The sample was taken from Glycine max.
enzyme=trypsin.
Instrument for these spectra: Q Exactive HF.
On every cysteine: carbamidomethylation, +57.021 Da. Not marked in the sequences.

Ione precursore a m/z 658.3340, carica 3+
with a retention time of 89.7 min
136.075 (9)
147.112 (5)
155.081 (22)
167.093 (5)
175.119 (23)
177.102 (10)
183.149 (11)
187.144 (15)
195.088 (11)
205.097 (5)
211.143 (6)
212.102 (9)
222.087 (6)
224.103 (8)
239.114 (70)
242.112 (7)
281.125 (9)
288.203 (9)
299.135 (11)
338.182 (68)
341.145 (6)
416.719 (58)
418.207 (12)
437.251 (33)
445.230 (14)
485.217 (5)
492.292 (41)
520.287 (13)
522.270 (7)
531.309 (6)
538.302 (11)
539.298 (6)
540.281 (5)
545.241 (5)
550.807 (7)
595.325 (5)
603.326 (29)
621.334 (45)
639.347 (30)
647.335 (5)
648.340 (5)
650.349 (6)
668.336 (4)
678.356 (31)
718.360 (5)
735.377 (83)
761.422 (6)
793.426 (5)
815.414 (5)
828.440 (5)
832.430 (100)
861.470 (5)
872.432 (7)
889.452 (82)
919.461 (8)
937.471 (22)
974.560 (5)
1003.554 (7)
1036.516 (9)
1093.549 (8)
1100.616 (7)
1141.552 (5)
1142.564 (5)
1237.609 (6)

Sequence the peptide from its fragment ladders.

Precursor neutral mass is 1971.980 Da (m/z 658.3340, charge state 3+).

y series | from C-terminus | start H2O + H+ (19.018):
y1 175.119: +156.101 = R
y2 288.203: +113.084 = L/I
y4 492.292: +204.089 = a mass that would fit F + G
y5 621.334: +129.042 = E
y6 678.356: +57.022 = G
y7 735.377: +57.021 = G
y8 832.430: +97.053 = P
y9 889.452: +57.022 = G
y10 1036.516: +147.064 = F
y11 1093.549: +57.033 = G
Difference between MH+ and the last y ion: 879.44 = residues left unassigned

b series, reading in from the N-terminus, initial value a proton (1.007):
b2 239.114: +238.107 = a mass that would fit H + T
b3 338.182: +99.068 = V
b4 437.251: +99.069 = V
b5 538.302: +101.051 = T
b6 639.347: +101.045 = T
b8 793.426: +154.079 = a mass that would fit G + P
b10 937.471: +144.045 = a mass that would fit G + S
b12 1141.552: +204.081 = a mass that would fit F + G

The complement of y 1093.549 lies 87.02 from b 793.426: S

From these steps alone: (238.107 Da)VVTT(154.079 Da)SGFGPGGE(204.089 Da)LR. L stands for leucine or isoleucine, which have the same mass.

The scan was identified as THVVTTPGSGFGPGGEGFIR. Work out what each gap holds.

TH accounts for the 238.107 gap (calc. 238.107).
PG accounts for the 154.079 gap (calc. 154.074).
GF accounts for the 204.089 gap (calc. 204.090).
Its calculated mass is 1971.980 Da, and the precursor gives 1971.980.

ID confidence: confident, 99%
What each peak is: 155.08 [PG internal] | 175.12 [y1] | 177.10 [GF-CO internal] | 205.10 [GF internal] | 212.10 [GPG internal] | 224.10 [PGS-H2O internal] | 239.11 [b2] | 242.11 [PGS internal] | 288.20 [y2] | 299.14 [PGSG internal] | 338.18 [b3] | 341.15 [PGGE internal] | 416.72 [y8++] | 437.25 [b4] | 445.23 [y9++] | 492.29 [y4] | 520.29 [b5-H2O] | 538.30 [b5] | 603.33 [y5-H2O] | 621.33 [y5] | 639.35 [b6] | 678.36 [y6] | 735.38 [y7] | 793.43 [b8] | 832.43 [y8] | 872.43 [y9-NH3] | 889.45 [y9] | 919.46 [b10-H2O] | 937.47 [b10] | 1036.52 [y10] | 1093.55 [y11] | 1141.55 [b12] | 1142.56 [b12 isotope]